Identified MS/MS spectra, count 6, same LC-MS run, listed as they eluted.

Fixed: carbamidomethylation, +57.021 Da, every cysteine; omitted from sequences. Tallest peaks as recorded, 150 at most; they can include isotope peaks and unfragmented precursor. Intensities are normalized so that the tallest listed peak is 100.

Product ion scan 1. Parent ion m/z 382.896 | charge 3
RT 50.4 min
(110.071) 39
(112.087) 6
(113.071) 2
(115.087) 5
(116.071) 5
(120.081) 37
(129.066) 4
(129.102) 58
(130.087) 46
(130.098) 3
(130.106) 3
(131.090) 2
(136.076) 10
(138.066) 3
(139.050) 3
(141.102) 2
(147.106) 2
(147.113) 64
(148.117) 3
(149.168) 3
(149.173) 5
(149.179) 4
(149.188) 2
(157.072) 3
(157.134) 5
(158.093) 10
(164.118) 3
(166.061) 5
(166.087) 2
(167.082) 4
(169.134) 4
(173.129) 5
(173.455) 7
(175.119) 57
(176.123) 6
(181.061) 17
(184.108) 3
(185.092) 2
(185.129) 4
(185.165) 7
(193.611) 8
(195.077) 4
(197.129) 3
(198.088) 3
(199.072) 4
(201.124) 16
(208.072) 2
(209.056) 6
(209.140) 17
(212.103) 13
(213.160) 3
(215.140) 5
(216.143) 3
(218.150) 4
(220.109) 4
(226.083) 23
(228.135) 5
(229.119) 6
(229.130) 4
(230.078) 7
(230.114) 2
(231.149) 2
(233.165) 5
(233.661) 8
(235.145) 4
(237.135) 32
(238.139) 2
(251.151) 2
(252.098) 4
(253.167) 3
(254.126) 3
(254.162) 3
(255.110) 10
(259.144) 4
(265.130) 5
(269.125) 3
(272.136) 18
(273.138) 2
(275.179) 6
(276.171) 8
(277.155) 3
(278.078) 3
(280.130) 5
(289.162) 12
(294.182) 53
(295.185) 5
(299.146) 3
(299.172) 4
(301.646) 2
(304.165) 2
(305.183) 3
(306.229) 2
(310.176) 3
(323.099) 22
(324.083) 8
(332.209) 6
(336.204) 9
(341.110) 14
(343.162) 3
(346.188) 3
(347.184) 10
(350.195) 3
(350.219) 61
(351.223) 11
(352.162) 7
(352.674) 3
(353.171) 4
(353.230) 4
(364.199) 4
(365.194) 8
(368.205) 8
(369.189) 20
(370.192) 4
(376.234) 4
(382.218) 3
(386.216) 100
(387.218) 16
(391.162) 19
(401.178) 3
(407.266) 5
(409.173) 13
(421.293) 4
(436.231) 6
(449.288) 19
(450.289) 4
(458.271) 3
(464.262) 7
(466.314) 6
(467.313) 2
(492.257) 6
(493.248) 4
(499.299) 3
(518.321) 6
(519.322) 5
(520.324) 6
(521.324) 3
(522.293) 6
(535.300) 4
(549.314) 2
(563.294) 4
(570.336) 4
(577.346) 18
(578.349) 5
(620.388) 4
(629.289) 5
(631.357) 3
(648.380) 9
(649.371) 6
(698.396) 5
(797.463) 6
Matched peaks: 175.119 y1 +R, 289.162 y2 +N, 386.216 y3 +P, 193.611 y3 2+, 499.299 y4 +I, 570.336 y5 +A, 698.396 y6 +Q, 797.463 y7 +V, 213.160 b2 +IV, 350.219 b3 +H, 449.288 b4 +V, 577.346 b5 +Q, 648.380 b6 +A, 158.093 y1-NH3, 272.136 y2-NH3, 368.205 y3-H2O, 369.189 y3-NH3, 277.155 y5-NH3 2+, 332.209 b3-H2O, 631.357 b6-NH3, 185.165 a2, 421.293 a4, 620.388 a6, 299.172 int. VQA, 336.204 int. VHV, 365.194 int. HVQ, 436.231 int. HVQA, 464.262 int. VHVQ, 110.071 immonium H, 112.087 immonium R-NH3, 176.123 y1 isotope, 273.138 y2-NH3 isotope, 351.223 b3 isotope, 370.192 y3-NH3 isotope, 387.218 y3 isotope, 450.289 b4 isotope, 578.349 b5 isotope
Candidates, best first:
- IVHVQAIPNR, confident, 99%

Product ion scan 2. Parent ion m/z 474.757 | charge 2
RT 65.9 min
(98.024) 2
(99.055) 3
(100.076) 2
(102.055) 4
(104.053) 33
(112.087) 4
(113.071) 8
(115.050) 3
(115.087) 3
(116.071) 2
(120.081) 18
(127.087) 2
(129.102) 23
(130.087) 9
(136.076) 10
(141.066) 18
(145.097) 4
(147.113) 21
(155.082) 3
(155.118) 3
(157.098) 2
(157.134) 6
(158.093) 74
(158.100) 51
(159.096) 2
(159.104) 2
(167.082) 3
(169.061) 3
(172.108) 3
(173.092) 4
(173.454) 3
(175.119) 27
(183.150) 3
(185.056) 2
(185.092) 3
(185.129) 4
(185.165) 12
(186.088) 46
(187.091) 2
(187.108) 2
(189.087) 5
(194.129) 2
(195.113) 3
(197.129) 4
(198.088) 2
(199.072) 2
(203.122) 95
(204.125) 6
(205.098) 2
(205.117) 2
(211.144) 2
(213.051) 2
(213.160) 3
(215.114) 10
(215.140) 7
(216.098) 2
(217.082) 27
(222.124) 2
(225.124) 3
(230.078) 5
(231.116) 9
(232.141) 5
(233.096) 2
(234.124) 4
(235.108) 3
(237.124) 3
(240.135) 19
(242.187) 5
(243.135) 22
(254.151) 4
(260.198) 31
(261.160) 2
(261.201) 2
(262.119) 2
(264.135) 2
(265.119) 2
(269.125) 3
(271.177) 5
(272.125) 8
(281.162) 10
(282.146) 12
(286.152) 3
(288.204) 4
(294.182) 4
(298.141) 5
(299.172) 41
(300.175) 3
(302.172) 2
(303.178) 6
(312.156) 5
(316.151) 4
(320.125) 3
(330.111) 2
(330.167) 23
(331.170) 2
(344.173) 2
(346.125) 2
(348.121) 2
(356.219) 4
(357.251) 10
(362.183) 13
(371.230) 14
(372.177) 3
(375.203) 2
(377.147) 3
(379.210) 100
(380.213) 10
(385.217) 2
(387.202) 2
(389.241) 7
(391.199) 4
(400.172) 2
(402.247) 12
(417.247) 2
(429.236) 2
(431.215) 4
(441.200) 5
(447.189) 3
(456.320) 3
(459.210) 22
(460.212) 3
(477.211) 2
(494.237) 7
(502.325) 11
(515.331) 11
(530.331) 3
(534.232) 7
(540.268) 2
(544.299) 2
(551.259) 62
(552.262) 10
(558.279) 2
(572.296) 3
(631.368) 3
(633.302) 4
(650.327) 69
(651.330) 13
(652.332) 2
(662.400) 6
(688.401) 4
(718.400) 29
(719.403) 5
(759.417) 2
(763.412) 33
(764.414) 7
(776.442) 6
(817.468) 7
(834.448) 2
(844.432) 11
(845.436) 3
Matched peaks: 147.113 y1 +K, 260.198 y2 +L, 389.241 y3 +E, 502.325 y4 +L, 631.368 y5 +E, 718.400 y6 +S, 817.468 y7 +V, 231.116 b2 +MV, 447.189 b4 +SE, 129.102 y1-H2O, 130.087 y1-NH3, 242.187 y2-H2O, 371.230 y3-H2O, 203.122 a2, 298.141 int. VSE-H2O, 312.156 int. SEL-H2O, 316.151 int. VSE, 330.167 int. SEL, 356.219 int. LEL, 372.177 int. ELE, 429.236 int. VSEL, 459.210 int. SELE, 102.055 immonium E, 104.053 immonium M, 204.125 a2 isotope, 261.201 y2 isotope, 331.170 int. SEL isotope, 460.212 int. SELE isotope, 719.403 y6 isotope
Candidates, best first:
- MVSELELK, confident, 99%
Probable second peptide in the scan: NALVGDFGR (2+, m/z 474.75): 175.119 y1, 186.088 b2, 232.141 y2, 299.172 b3, 379.210 y3, 494.237 y4, 551.259 y5, 650.327 y6, 763.412 y7, 834.448 y8

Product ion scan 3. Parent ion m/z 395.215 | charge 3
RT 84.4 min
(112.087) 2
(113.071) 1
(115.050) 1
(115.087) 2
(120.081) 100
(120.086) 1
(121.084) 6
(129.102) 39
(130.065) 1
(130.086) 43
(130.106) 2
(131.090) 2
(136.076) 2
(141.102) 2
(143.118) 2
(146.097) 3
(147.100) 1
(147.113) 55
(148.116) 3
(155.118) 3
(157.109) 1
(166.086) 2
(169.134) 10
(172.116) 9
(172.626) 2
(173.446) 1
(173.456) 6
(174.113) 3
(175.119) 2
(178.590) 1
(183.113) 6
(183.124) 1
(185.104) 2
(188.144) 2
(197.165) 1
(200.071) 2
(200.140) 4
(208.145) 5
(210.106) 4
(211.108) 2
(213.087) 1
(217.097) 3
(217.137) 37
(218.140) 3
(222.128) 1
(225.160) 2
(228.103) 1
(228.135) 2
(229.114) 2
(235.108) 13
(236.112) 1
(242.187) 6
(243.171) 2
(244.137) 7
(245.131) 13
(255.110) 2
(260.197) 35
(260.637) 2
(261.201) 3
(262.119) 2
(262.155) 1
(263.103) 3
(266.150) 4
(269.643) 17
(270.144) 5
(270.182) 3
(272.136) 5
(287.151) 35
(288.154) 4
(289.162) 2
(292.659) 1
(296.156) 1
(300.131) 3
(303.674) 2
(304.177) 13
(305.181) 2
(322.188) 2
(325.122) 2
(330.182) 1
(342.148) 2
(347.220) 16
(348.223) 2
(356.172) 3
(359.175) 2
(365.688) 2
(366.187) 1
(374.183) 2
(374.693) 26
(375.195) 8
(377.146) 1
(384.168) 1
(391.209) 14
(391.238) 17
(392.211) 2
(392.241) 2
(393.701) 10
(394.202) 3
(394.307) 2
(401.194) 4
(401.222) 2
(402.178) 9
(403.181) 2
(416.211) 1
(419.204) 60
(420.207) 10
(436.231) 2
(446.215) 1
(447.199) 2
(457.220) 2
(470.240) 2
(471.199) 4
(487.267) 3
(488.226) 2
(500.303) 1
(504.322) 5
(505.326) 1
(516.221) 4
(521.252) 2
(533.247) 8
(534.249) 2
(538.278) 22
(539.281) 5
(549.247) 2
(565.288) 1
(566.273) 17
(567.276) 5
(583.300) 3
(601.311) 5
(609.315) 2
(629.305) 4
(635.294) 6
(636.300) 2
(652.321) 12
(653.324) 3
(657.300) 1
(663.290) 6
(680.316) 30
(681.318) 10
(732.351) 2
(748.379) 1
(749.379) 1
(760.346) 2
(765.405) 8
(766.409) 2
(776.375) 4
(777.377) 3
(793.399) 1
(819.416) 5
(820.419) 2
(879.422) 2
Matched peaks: 147.113 y1 +K, 260.197 y2 +L, 391.238 y3 +M, 504.322 y4 +L, 304.177 b2 +FR, 419.204 b3 +D, 210.106 b3 2+, 566.273 b4 +F, 680.316 b5 +N, 793.399 b6 +L, 129.102 y1-H2O, 130.086 y1-NH3, 242.187 y2-H2O, 243.171 y2-NH3, 287.151 b2-NH3, 401.194 b3-H2O, 402.178 b3-NH3, 549.247 b4-NH3, 663.290 b5-NH3, 776.375 b6-NH3, 391.209 a3, 538.278 a4, 652.321 a5, 765.405 a6, 200.140 int. NL-CO, 217.137 int. LM-CO, 228.135 int. NL, 235.108 int. DF-CO, 245.131 int. LM, 262.119 int. FN, 263.103 int. DF, 272.136 int. RD, 359.175 int. NLM, 377.146 int. DFN, 533.247 int. RDFN, 112.087 immonium R-NH3, 120.081 immonium F, 121.084 immonium F isotope, 130.106 y1-H2O isotope, 131.090 y1-NH3 isotope, 148.116 y1 isotope, 218.140 int. LM-CO isotope, 236.112 int. DF-CO isotope, 261.201 y2 isotope, 288.154 b2-NH3 isotope, 305.181 b2 isotope, 392.211 a3 isotope, 392.241 y3 isotope, 403.181 b3-NH3 isotope, 420.207 b3 isotope, 505.326 y4 isotope, 534.249 int. RDFN isotope, 539.281 a4 isotope, 567.276 b4 isotope, 653.324 a5 isotope, 681.318 b5 isotope, 766.409 a6 isotope, 777.377 b6-NH3 isotope
Candidates, best first:
- FRDFNLMLK, confident, 99%

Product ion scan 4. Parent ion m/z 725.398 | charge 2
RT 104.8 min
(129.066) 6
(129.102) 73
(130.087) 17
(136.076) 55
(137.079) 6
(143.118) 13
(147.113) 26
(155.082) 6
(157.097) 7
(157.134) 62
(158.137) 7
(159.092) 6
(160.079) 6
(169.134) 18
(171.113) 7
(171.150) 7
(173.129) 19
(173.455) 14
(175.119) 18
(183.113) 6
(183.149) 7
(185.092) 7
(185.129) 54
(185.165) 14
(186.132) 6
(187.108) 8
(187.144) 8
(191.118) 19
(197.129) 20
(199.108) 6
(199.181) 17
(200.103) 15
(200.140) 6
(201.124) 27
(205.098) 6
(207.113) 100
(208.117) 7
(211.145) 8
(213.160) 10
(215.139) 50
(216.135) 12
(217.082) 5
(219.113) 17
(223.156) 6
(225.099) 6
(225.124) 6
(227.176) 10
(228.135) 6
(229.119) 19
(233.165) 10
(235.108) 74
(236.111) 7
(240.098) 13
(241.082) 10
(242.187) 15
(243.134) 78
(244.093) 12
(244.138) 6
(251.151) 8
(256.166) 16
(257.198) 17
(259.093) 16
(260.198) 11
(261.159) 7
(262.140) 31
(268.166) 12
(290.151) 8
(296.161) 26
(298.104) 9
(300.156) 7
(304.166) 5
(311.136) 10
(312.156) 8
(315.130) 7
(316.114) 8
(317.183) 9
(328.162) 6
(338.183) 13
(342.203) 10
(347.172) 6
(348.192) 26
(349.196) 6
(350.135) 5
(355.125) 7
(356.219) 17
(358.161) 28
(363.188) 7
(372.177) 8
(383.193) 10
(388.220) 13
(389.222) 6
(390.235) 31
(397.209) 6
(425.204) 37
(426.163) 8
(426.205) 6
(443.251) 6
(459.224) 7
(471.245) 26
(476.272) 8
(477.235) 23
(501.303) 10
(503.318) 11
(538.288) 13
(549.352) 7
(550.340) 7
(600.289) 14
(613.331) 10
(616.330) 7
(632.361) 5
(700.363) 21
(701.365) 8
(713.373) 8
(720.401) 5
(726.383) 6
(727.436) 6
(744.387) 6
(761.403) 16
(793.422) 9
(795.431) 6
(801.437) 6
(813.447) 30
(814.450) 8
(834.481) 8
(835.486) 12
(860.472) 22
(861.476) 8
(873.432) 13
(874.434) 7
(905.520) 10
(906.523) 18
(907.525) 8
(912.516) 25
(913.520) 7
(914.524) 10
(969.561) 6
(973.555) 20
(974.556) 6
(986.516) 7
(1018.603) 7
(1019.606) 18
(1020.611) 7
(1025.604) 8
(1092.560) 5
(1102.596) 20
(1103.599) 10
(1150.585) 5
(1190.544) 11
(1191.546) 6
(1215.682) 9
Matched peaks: 262.140 y2 +KD, 390.235 y3 +K, 503.318 y4 +I, 632.361 y5 +E, 761.403 y6 +E, 860.472 y7 +V, 973.555 y8 +I, 1102.596 y9 +E, 1215.682 y10 +I, 235.108 b2 +SF, 348.192 b3 +I, 477.235 b4 +E, 744.387 y6-NH3, 459.224 b4-H2O, 207.113 a2, 342.203 int. EIV, 356.219 int. IEI, 358.161 int. VEE, 372.177 int. EEI, 471.245 int. EIVE, 208.117 a2 isotope, 236.111 b2 isotope, 349.196 b3 isotope, 861.476 y7 isotope, 974.556 y8 isotope, 1103.599 y9 isotope
Candidates, best first:
- SFIEIVEEIKKD, confident, 99%

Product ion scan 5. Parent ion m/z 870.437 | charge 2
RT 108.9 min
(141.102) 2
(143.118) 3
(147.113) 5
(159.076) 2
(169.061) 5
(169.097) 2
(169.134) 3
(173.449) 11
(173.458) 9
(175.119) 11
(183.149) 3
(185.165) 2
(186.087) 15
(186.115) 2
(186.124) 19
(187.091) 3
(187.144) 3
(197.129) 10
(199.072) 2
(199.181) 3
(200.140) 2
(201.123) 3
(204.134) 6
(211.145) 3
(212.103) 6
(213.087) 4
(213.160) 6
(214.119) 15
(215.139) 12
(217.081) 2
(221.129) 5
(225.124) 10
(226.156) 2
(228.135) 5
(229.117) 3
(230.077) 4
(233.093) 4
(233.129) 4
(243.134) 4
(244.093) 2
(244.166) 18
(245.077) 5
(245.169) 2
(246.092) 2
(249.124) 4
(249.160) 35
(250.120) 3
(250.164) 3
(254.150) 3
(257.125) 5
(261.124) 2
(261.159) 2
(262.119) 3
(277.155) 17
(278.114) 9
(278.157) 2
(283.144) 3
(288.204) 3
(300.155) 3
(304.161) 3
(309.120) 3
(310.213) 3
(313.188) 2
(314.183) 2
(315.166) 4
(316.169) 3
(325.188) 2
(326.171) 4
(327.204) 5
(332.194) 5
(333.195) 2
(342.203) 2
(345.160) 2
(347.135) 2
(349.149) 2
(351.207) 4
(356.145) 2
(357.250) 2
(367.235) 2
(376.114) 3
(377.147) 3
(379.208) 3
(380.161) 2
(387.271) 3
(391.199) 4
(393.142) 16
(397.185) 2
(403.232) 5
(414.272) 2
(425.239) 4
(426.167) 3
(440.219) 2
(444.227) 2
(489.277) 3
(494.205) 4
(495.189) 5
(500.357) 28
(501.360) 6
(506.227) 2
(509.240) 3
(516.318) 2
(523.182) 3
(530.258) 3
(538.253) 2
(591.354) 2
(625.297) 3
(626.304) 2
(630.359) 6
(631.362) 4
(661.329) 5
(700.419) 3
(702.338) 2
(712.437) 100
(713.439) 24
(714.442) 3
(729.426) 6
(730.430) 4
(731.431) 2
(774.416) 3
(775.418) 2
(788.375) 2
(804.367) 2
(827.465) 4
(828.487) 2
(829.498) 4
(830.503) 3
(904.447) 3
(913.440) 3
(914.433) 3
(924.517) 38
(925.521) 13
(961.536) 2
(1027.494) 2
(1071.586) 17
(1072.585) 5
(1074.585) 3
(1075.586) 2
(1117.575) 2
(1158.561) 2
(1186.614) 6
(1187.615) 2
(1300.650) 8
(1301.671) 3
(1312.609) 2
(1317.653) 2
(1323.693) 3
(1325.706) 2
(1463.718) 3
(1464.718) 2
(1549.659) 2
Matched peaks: 175.119 y1 +R, 288.204 y2 +I, 387.271 y3 +V, 500.357 y4 +L, 712.437 y6 +PD, 827.465 y7 +D, 924.517 y8 +P, 1071.586 y9 +F, 1186.614 y10 +D, 1300.650 y11 +N, 1463.718 y12 +Y, 277.155 b2 +YL, 440.219 b3 +Y, 249.160 a2, 185.165 int. LV-CO, 201.123 int. DL-CO, 213.087 int. PD, 213.160 int. LV, 229.117 int. DL, 230.077 int. ND, 250.120 int. YN-CO, 278.114 int. YN, 326.171 int. PDL, 377.147 int. NDF, 391.199 int. LYN, 393.142 int. YND, 425.239 int. PDLV, 506.227 int. LYND, 538.253 int. PDPDL, 250.164 a2 isotope, 278.157 b2 isotope, 501.360 y4 isotope, 713.439 y6 isotope, 714.442 y6 2nd isotope, 925.521 y8 isotope, 1072.585 y9 isotope, 1187.615 y10 isotope, 1464.718 y12 isotope
Candidates, best first:
- YLYNDFPDPDLVIR, confident, 99%

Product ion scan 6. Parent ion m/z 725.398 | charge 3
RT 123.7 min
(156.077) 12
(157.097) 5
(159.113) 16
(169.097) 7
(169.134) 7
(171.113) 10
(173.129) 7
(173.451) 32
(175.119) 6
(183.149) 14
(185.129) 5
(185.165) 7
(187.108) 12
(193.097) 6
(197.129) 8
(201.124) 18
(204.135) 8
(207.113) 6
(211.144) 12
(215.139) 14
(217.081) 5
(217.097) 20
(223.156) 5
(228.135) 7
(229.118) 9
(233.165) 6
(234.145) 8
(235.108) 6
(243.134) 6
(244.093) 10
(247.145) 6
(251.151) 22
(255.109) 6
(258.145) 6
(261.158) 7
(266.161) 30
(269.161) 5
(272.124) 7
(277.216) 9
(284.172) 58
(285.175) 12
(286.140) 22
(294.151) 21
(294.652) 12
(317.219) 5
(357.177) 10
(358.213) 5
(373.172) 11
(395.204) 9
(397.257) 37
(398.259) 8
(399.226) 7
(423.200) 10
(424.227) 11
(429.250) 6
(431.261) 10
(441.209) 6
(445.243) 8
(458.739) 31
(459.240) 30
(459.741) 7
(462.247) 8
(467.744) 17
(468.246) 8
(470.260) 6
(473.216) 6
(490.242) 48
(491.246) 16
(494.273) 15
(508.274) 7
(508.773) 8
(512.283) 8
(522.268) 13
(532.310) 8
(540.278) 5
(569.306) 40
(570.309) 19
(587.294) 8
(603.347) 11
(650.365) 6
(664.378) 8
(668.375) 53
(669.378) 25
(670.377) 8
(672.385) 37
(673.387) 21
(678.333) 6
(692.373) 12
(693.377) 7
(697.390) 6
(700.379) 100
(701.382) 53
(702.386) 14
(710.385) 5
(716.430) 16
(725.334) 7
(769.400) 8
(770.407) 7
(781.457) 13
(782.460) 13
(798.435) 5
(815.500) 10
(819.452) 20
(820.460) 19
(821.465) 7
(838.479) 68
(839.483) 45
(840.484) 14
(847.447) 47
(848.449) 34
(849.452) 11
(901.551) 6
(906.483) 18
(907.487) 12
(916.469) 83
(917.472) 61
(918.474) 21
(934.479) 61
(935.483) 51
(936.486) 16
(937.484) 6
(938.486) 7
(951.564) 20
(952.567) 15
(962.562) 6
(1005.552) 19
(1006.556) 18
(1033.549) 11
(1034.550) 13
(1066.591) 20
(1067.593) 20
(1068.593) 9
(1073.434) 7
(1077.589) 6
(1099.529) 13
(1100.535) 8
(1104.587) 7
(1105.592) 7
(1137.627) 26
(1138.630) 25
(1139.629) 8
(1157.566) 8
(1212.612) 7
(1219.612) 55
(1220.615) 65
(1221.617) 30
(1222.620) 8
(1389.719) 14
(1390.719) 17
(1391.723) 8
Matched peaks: 204.135 y2 +GK, 317.219 y3 +L, 159.113 y3 2+, 431.261 y5 +GG, 532.310 y6 +T, 603.347 y7 +A, 716.430 y8 +L, 815.500 y9 +V, 962.562 y10 +F, 1099.529 b9, 1212.612 b10 +I, 187.108 y2-NH3, 258.145 y6-NH3 2+, 1100.535 b9 isotope
Candidates, best first:
- KINEELNEEIFVLATGGLGK, fairly confident, 90%
Probable second peptide in the scan: DRFAPIFSVADLGIVGDLHK (3+, m/z 724.06): 284.172 y2, 397.257 y3, 490.242 b4, 512.283 y4, 569.306 y5, 587.294 b5, 668.375 y6, 700.379 b6, 781.457 y7, 838.479 y8, 847.447 b7, 934.479 b8, 951.564 y9, 1033.549 b9, 1066.591 y10, 1104.587 b10, 1137.627 y11, 1219.612 b11, 1389.719 b13

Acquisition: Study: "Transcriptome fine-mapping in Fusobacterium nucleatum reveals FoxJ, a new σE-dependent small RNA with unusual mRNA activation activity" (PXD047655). Sample organism: Fusobacterium nucleatum subsp. nucleatum ATCC 23726. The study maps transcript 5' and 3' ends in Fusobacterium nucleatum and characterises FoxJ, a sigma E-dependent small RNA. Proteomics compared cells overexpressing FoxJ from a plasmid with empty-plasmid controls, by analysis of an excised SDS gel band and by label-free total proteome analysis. Sample conditions: strain: ATCC 23726; material: cells; genome: NZ_CP028109.1. Digestion was done with trypsin. The measurements used Orbitrap Fusion as the mass spectrometer and HCD for fragmentation.